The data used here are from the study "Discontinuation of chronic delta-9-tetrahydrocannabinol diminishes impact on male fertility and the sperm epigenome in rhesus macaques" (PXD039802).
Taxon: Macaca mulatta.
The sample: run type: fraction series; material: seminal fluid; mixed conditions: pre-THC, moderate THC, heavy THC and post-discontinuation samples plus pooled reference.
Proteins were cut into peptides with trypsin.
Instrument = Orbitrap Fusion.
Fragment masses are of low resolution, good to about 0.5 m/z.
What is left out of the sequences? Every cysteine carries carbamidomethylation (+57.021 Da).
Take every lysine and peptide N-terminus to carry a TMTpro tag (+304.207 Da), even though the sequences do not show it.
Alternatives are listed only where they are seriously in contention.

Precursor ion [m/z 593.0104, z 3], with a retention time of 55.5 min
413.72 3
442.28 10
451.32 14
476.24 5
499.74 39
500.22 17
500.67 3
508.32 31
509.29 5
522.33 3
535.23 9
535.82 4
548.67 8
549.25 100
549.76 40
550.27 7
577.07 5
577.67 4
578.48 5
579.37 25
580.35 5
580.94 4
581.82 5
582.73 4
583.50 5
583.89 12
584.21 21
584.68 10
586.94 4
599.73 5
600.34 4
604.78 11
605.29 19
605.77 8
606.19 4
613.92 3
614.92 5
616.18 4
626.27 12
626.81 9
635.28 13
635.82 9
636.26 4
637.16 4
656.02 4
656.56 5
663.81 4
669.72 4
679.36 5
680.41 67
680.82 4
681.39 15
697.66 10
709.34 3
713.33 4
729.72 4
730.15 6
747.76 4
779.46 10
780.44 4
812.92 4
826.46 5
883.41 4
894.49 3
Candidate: HVGDLGN(+0.98)VTAGK, 98%
Modified residues: deamidation on N7
Chemical formula: C65[13C]14H131N17[15N]4O24
Error: +3.8 ppm
Share of listed intensity explained: 50%
Bond coverage: 8 of 11
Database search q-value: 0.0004
Observed mass: 1776.009 Da
Peaks accounted for: b8++ (549.25); y4 (680.41); b7++ (499.74); y2 (508.32); y3 (579.37); y1 (451.32); b10++ (635.28); b1 or b6++ (442.28); y5 (779.46); b10-NH3++ or b10-H2O++ (626.81); y2 M+1 (509.29); b5 (826.46); y7++ (476.24); b6 (883.41); y5 M+1 (780.44); b4 (713.33); y6 (894.49)